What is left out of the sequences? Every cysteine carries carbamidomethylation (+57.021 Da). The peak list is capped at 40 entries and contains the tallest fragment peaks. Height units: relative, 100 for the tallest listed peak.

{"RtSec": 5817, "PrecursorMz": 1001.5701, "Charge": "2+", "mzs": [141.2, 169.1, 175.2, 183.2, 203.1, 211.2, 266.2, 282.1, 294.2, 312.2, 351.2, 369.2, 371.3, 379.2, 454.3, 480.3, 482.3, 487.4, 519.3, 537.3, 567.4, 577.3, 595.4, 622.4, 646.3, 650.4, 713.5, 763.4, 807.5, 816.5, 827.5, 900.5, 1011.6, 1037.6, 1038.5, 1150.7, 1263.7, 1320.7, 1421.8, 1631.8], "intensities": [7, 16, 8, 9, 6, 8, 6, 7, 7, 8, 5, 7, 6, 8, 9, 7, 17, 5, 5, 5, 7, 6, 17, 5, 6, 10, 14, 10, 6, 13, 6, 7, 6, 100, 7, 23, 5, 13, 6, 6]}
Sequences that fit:
#1 TTPAPLTGLLPLNPEQLAR, very high
Error: -0.1 ppm; Backbone bonds with an ion: 10 of 18; Order not shown by the fragments: P3-A4, P5-L6, P11-L12, P14-E15, Q16-R19
Ions assigned: y9 (1037.6), y10 (1150.7), y6 (713.5), y12 (1320.7), y15²⁺ (816.5), y1 or a2 (175.2), y9 isotope (1038.5), b3-H2O (282.1), y17²⁺ (900.5), b2 (203.1), y15-H2O²⁺ (807.5), y15 (1631.8), b4 (371.3), y7 (827.5), y13 (1421.8), y4 (487.4), y9²⁺ (519.3), y11 (1263.7)

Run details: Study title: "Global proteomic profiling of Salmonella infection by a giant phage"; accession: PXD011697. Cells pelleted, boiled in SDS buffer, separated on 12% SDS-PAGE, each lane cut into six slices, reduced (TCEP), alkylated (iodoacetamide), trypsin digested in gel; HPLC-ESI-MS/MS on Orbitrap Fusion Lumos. The sample: organism: Salmonella enterica serovar Typhimurium; material: cells; medium: M9CA medium with glucose. Digestion enzyme: trypsin. MS instrument: Orbitrap Fusion Lumos. MS2 resolution: low (0.5 m/z tolerance).